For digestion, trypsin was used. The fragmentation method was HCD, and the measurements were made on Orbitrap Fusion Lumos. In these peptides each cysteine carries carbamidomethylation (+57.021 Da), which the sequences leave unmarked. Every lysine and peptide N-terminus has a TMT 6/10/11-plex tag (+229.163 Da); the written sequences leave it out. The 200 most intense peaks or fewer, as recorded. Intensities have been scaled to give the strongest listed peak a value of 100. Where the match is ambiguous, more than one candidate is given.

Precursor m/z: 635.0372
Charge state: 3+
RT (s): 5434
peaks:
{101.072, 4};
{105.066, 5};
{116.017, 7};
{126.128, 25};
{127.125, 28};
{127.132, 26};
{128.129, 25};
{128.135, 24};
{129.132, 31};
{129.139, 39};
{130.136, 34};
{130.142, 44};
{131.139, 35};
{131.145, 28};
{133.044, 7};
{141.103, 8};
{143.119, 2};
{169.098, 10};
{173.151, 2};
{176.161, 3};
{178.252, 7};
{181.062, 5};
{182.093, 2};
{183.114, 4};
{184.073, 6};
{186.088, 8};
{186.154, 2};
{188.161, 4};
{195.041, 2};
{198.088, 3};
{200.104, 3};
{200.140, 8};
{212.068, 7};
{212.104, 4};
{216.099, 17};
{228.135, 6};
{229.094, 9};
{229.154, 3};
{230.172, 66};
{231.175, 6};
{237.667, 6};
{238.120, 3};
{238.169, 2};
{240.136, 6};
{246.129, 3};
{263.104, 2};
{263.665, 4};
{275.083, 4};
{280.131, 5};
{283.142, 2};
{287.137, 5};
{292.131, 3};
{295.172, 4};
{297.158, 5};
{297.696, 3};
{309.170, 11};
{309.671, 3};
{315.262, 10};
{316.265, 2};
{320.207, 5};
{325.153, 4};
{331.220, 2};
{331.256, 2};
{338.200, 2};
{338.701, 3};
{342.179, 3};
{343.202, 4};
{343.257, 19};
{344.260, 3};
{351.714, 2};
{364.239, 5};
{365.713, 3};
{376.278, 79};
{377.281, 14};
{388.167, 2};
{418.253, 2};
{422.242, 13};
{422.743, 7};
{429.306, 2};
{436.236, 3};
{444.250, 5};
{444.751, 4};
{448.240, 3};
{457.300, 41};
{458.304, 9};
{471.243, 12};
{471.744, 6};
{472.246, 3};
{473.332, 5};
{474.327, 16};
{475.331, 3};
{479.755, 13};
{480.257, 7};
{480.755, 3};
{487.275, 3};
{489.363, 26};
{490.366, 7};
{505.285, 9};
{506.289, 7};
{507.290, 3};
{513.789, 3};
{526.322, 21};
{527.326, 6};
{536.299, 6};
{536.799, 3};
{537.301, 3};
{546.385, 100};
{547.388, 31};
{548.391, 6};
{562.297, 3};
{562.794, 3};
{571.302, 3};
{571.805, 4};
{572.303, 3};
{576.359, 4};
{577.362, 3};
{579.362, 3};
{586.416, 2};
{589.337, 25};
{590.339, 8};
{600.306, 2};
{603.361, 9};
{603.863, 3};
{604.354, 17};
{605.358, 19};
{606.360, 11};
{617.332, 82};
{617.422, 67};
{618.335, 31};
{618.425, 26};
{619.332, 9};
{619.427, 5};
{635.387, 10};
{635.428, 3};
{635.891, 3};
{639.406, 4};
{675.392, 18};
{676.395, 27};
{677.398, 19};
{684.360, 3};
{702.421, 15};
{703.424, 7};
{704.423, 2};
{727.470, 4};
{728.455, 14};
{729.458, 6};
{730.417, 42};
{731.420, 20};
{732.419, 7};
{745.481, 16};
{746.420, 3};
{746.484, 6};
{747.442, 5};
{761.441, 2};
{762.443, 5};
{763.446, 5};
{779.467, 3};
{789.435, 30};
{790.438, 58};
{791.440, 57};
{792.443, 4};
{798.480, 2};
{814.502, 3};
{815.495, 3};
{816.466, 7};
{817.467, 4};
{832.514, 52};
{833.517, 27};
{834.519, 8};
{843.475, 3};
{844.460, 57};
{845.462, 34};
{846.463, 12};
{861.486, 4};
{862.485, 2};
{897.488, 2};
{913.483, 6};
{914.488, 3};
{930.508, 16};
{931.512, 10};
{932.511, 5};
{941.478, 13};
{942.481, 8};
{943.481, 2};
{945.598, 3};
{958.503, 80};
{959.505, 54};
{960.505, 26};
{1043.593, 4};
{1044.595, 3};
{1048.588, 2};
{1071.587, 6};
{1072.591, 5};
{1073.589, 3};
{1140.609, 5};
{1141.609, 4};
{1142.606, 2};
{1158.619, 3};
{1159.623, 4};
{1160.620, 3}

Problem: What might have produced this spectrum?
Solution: INCLNNISQAGLK
How sure: near certain, 99%

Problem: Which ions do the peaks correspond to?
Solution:
ion	m/z
y1 +K	376.28
y2 +L	489.36
y3 +G	546.39
y4 +A	617.42
y5 +Q	745.48
y6 +S	832.51
y7 +I	945.60
b1 +I	343.26
b2 +N	457.30
b3 +C	617.33
b4 +L	730.42
b5 +N	844.46
b6 +N	958.50
b7 +I	1071.59
b8 +S	1158.62
y5-NH3	728.46
y6-H2O	814.50
y6-NH3	815.50
b3-NH3	600.31
b6-NH3	941.48
b8-H2O	1140.61
a1	315.26
a2	429.31
a3	589.34
a4	702.42
a5	816.47
a6	930.51
a7	1043.59
int(SQ-H2O)	198.09
int(QA)	200.10
int(LN-CO)	200.14
int(SQ)	216.10
int(LN)	228.14
int(NN)	229.09
int(NC)	275.08
int(SQA)	287.14
int(LNN)	342.18
int(NCL)	388.17
immonium Q	101.07
immonium C(cam)	133.04
cleaved tag	230.17
reporter ion	126.13
reporter ion	127.13
reporter ion	127.13
reporter ion	128.13
reporter ion	128.14
reporter ion	129.13
reporter ion	129.14
reporter ion	130.14
reporter ion	130.14
reporter ion	131.14
reporter ion	131.15
cleaved tag iso1	231.18
a1 iso1	316.27
b1 iso1	344.26
y1 iso1	377.28
b2 iso1	458.30
y2 iso1	490.37
y3 iso1	547.39
y3 iso2	548.39
a3 iso1	590.34
b3 iso1	618.34
y4 iso1	618.43
b3 iso2	619.33
y4 iso2	619.43
a4 iso1	703.42
a4 iso2	704.42
y5-NH3 iso1	729.46
b4 iso1	731.42
b4 iso2	732.42
y5 iso1	746.48
a5 iso1	817.47
y6 iso1	833.52
y6 iso2	834.52
b5 iso1	845.46
b5 iso2	846.46
a6 iso1	931.51
a6 iso2	932.51
b6-NH3 iso1	942.48
b6-NH3 iso2	943.48
b6 iso1	959.51
b6 iso2	960.51
a7 iso1	1044.60
b7 iso1	1072.59
b7 iso2	1073.59
b8-H2O iso1	1141.61
b8-H2O iso2	1142.61
b8 iso1	1159.62
b8 iso2	1160.62

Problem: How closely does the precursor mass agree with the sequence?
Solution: The theoretical value, m/z 635.0327, yields a relative error of +7.1 ppm.

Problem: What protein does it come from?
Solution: D-3-phosphoglycerate dehydrogenase (Dhaf_4578, B8FWT1), residues 4 to 16.